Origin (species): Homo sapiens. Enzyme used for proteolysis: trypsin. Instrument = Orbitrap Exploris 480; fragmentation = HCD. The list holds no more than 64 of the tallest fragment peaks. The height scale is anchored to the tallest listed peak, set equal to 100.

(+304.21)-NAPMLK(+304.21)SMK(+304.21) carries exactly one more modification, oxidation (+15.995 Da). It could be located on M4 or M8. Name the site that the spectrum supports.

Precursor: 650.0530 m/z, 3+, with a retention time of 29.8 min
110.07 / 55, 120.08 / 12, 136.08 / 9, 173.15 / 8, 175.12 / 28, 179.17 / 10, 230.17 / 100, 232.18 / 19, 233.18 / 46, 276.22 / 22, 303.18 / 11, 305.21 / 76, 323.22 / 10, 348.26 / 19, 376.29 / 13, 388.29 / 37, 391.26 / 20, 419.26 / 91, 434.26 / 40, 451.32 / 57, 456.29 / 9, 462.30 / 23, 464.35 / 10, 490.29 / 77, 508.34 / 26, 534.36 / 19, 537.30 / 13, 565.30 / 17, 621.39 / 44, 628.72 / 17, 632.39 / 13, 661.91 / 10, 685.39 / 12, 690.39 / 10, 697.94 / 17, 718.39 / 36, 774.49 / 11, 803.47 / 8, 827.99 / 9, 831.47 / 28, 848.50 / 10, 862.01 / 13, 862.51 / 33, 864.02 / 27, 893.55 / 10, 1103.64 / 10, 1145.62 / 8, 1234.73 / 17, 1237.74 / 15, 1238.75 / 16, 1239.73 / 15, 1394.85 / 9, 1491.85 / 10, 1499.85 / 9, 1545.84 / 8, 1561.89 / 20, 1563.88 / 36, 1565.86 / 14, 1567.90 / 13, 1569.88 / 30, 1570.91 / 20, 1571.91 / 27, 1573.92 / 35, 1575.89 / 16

M8 bears the modification, and the peptide is (+304.21)-NAPMLK(+304.21)SM(+15.99)K(+304.21). ion(s): b_6++ at 632.39, b_4 at 718.39 and b_5 at 831.47 | fits: M8 | does not fit: M4.

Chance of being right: 99%
Fragment matches: [(305.21, "whole tag"), (391.26, "a_1"), (419.26, "b_1"), (451.32, "y_1"), (462.30, "a_2"), (490.29, "b_2"), (534.36, "y_2-CH4SO"), (621.39, "y_3-CH4SO"), (628.72, "precursor-CH4SO+++"), (632.39, "b_6++"), (685.39, "y_3"), (690.39, "a_4"), (718.39, "b_4"), (774.49, "int PMLK(+304.21)"), (831.47, "b_5")]